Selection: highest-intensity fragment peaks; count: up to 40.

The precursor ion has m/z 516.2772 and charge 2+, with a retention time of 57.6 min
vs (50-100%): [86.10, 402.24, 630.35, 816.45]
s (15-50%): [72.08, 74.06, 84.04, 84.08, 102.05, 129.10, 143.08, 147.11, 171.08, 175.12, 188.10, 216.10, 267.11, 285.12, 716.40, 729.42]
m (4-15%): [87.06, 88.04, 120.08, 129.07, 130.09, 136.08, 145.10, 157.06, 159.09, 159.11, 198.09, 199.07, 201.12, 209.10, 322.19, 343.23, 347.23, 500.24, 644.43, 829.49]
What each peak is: {"y(1)+": 175.12, "y(4)+": 402.24, "y(6)+": 630.35, "y(7)+": 729.42, "y(8)+": 816.45, "b(2)+": 216.10, "y(5)-NH3+": 500.24, "b(2)-H2O+": 198.09, "b(2)-NH3+": 199.07, "b(3)-H2O+": 285.12, "a(1)+": 87.06, "a(2)+": 188.10, "immonium V": 72.08, "immonium T": 74.06, "immonium L/I": 86.10, "immonium D": 88.04}
Proposed peptide: NTSVLDGGLR - very strong
Modified residues: none | Theoretical neutral mass: 1030.5407 Da | Error: -0.8 ppm | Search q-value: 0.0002 | Residues whose order the peaks leave open: N1-T2, L5-D6, G7-L9

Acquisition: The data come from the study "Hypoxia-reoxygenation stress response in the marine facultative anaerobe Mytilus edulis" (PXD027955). Sample origin: Mytilus edulis. Peptides were generated by digestion with trypsin. Acquisition instrument: Q Exactive.